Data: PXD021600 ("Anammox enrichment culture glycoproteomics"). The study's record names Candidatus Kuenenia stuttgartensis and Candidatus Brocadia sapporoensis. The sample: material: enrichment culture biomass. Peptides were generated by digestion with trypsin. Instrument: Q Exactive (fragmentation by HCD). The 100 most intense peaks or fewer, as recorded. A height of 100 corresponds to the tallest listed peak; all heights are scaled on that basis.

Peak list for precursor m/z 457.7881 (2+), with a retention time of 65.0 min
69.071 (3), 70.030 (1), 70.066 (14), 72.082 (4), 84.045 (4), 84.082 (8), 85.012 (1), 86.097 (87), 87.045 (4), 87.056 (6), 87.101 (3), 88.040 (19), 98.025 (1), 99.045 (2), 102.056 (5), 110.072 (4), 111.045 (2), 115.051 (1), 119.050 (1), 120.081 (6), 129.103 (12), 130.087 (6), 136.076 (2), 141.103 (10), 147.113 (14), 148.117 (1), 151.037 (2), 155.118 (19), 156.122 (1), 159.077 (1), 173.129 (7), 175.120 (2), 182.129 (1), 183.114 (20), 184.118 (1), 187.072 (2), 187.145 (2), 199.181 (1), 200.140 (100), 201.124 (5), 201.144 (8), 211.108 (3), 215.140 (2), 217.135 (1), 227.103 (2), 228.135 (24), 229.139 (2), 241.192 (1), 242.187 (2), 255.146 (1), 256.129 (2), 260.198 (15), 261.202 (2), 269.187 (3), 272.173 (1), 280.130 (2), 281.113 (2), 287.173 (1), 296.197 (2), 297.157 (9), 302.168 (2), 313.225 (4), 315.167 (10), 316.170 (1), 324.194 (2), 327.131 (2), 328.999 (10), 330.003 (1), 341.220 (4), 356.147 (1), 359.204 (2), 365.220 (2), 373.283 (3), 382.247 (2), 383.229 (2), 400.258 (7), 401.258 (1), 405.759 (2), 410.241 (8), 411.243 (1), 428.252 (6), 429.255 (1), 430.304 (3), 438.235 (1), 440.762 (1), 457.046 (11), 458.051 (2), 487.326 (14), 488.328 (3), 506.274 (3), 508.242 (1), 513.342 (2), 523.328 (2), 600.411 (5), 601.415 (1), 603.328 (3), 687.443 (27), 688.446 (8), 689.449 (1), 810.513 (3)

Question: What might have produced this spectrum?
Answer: {"NISIGGLLK": 0.99}

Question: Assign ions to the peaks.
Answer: 147.113 y(1), 260.198 y(2), 373.283 y(3), 430.304 y(4), 487.326 y(5), 600.411 y(6), 687.443 y(7), 228.135 b(2), 315.167 b(3), 428.252 b(4), 129.103 y(1)-H2O, 130.087 y(1)-NH3, 242.187 y(2)-H2O, 211.108 b(2)-NH3, 297.157 b(3)-H2O, 410.241 b(4)-H2O, 87.056 a(1), 200.140 a(2), 287.173 a(3), 400.258 a(4), 115.051 internal GG, 173.129 internal IS-CO, 183.114 internal IS-H2O, 201.124 internal IS, 341.220 internal IGGL, 84.082 immonium K-NH3, 86.097 immonium L/I, 87.101 immonium L/I isotope, 148.117 y(1) isotope, 184.118 internal IS-H2O isotope, 201.144 a(2) isotope, 229.139 b(2) isotope, 261.202 y(2) isotope, 316.170 b(3) isotope, 401.258 a(4) isotope, 411.243 b(4)-H2O isotope, 429.255 b(4) isotope, 488.328 y(5) isotope, 601.415 y(6) isotope, 688.446 y(7) isotope, 689.449 y(7) 2nd isotope

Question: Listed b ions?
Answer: b2, b3 and b4.

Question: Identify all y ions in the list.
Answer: y1, y2, y3, y4, y5, y6 and y7.

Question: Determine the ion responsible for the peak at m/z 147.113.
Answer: Assignment for m/z 147.113: y(1), i.e. the last residue (K), charge 1+.

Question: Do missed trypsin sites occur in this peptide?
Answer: No, none.